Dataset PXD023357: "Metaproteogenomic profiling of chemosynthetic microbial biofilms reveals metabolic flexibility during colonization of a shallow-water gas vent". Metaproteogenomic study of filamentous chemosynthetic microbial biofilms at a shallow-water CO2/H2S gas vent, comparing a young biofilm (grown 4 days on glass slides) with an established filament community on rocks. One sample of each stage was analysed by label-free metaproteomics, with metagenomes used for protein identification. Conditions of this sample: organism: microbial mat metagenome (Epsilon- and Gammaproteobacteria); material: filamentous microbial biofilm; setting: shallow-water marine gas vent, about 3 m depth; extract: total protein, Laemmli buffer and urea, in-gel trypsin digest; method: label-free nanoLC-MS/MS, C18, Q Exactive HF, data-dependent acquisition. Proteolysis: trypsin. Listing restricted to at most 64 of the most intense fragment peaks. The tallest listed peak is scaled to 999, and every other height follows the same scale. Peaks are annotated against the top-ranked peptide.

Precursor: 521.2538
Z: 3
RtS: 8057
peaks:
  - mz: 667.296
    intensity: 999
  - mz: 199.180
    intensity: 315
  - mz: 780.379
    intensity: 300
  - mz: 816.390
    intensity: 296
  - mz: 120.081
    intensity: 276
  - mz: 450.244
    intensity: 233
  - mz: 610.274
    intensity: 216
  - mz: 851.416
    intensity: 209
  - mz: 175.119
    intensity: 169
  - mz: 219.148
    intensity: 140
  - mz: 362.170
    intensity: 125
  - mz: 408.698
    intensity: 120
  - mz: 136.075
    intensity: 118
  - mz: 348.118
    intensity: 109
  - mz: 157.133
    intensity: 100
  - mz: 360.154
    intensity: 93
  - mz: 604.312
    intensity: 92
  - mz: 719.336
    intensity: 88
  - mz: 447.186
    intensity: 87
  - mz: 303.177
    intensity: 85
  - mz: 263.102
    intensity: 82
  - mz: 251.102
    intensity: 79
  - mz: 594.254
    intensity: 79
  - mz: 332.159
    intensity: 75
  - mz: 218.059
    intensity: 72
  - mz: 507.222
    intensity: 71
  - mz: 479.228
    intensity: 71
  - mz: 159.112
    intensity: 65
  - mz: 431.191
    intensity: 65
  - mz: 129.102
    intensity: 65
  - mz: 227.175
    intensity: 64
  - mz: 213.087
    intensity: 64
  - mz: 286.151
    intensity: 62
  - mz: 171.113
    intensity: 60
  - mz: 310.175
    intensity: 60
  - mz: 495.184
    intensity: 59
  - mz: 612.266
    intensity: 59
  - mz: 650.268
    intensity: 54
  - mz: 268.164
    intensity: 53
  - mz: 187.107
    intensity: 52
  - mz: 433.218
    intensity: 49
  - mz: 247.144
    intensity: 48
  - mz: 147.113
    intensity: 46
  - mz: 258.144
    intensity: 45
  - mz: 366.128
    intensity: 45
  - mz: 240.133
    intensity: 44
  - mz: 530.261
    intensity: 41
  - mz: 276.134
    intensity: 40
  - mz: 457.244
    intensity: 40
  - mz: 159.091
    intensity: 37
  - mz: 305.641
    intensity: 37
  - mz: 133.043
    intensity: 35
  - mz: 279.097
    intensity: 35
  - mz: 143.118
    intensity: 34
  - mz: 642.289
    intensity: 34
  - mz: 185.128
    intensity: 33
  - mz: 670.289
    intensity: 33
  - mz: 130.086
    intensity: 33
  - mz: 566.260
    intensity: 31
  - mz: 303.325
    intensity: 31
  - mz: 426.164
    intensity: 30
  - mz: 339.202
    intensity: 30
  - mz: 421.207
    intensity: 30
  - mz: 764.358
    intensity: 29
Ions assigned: imm F at 120.081, imm C(cam) at 133.043, imm Y at 136.075, internal VA-CO at 143.118, internal AL-CO at 157.133, internal SV-CO at 159.112, internal VA at 171.113, y1 at 175.119, internal AL at 185.128, internal SV at 187.107, internal GC[Carbamidomethyl] at 218.059, a2 at 219.148, internal SVA-H2O at 240.133, b2 at 247.144, internal YS at 251.102, internal SVA at 258.144, internal FD at 263.102, internal FQ at 276.134, internal DY at 279.097, y2-NH3 at 286.151, y2 at 303.177, y4++ at 305.641, internal DYS-H2O at 348.118, b3 at 362.170, internal DYS at 366.128, internal YSVA at 421.207, internal FDY at 426.164, y3-NH3 at 433.218, y3 at 450.244, b4-H2O at 507.222, b5-H2O at 594.254, y4 at 610.274, b5 at 612.266, y5-NH3 at 650.268, y5 at 667.296, b7-H2O at 764.358, y6 at 780.379, y7 at 851.416
Candidate: VFDYSVALGC[Carbamidomethyl]FQR (prob. 0.99)
Modifications: carbamidomethylation on C10
Calculated monoisotopic mass: 1560.7395 Da
Error: +0.0 ppm
Matched intensity: 68%
Measured neutral mass: 1560.740 Da